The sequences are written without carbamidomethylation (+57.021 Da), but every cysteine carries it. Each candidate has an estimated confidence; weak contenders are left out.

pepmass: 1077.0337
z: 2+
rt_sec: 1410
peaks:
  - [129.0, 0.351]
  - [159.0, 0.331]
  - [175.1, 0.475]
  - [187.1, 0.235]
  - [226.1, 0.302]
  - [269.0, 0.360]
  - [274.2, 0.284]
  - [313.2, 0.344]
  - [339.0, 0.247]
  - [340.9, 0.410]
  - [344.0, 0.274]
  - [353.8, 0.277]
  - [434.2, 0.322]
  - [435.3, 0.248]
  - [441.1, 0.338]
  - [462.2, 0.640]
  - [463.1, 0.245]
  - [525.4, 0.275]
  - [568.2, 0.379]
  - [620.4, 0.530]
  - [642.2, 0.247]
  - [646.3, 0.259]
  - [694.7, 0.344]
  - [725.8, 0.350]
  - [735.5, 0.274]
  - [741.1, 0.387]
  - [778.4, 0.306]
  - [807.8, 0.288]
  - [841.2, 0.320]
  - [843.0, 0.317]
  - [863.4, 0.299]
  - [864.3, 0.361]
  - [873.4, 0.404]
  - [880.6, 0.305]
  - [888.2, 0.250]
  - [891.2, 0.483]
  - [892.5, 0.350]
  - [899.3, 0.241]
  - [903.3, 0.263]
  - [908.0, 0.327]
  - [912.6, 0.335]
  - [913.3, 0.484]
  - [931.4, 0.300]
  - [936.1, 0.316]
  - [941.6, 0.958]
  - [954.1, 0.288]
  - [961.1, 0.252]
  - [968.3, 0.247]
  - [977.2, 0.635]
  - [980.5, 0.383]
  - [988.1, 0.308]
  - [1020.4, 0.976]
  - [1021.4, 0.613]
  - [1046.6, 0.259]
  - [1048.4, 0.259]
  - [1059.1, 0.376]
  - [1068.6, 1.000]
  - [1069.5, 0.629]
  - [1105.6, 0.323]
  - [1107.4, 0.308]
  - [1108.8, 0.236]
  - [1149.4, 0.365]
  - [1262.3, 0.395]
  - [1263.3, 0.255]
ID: ISAGPQSHILEGVTWDEASR (99%)
PTMs: none
Matched intensity: 33%
Bond coverage: 9 of 19
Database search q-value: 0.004
Observed mass: 2152.053 Da
Assignments: y9 = 1020.4, y17²⁺ = 941.6, y4 = 462.2, y18²⁺ = 977.2, y9+i = 1021.4, b9 = 891.2, y1 = 175.1, b9-H2O = 873.4, y11 = 1262.3, y10 = 1149.4, y7 = 864.3, W immonium = 159.0, b8 = 778.4, a9 = 863.4, y11+i = 1263.3, y4+i = 463.1

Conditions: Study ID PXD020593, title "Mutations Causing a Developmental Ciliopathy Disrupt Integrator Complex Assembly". The study covers Drosophila melanogaster and Homo sapiens. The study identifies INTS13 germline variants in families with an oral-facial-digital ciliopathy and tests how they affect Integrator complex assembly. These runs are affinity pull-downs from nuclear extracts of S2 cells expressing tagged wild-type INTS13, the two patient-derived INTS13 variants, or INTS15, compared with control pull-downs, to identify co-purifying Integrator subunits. Sample details: strain: S2. The proteins had been digested by trypsin. The peptides were measured on Orbitrap Fusion. Expect fragment mass errors of up to 0.5 m/z.